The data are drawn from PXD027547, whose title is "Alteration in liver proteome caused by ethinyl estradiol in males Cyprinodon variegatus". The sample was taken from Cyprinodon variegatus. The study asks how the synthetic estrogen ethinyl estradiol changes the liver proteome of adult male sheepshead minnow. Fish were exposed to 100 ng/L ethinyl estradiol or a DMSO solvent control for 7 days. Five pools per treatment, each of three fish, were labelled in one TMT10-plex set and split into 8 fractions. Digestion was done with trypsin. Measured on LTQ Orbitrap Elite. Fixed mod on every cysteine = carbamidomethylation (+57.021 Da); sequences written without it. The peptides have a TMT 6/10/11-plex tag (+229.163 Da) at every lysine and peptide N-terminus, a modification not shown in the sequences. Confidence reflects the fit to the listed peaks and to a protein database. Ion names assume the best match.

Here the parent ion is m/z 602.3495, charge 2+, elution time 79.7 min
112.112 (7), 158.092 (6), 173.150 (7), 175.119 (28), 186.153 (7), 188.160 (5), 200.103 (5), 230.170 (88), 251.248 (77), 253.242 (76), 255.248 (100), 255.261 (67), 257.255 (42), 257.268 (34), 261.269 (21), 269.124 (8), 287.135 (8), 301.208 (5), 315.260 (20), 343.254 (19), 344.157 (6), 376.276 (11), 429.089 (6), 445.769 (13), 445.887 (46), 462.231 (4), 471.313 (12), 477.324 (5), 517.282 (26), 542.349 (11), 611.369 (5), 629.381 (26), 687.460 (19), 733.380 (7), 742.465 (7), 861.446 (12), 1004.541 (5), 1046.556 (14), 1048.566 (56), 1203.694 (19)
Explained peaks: y(1)-NH3 (158.092), y(1) (175.119), cleaved tag (230.170), y(2)-NH3 (287.135), a(1) (315.260), b(1) (343.254), y(3)-NH3 (344.157), y(4) (462.231), b(2) (471.313), b(3) (542.349), b(4)-H2O (611.369), b(4) (629.381), y(7) (733.380), b(5) (742.465), y(8) (861.446), precursor (1203.694)
Candidate peptides:
1) LQASLTGER (0.99)
Theoretical neutral mass: 1202.6822 Da
Mass error: +1.9 ppm
Matched intensity: 29%
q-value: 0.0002
Observed mass: 1202.684 Da